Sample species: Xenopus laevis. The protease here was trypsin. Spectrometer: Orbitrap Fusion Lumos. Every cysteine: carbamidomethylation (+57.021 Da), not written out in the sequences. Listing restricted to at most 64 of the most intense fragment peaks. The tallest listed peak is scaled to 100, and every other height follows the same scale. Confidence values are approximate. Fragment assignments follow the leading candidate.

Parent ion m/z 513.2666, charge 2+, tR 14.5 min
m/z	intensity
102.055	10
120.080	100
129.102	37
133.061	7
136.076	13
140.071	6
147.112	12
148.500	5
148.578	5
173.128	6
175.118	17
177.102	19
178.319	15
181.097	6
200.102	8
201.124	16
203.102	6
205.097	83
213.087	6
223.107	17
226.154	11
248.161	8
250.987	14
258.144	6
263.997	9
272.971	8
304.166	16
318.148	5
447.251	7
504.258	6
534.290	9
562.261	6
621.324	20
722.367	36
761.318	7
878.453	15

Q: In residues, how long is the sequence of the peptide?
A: The peptide is 10 residues long.

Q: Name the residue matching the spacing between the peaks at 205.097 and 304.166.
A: Observed 99.069, residue mass 99.068, matched to valine (V).

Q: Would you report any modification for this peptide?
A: No, none to report.

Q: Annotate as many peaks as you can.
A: 147.112 [y(1)], 248.161 [y(2)], 447.251 [y(4)], 534.290 [y(5)], 621.324 [y(6)], 722.367 [y(7)], 878.453 [y(9)], 205.097 [b(2)], 304.166 [b(3)], 129.102 [y(1)-H2O], 177.102 [a(2)], 504.258 [precursor-H2O 2+], 173.128 [int VT-CO], 200.102 [int AQ], 201.124 [int VT], 258.144 [int GVT], 120.080 [immonium F]

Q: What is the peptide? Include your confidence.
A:
- FGVTSSAQTK [secure]

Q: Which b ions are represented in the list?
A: b2 and b3.

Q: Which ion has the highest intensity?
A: That peak, m/z 120.080, is immonium F: the immonium ion of phenylalanine.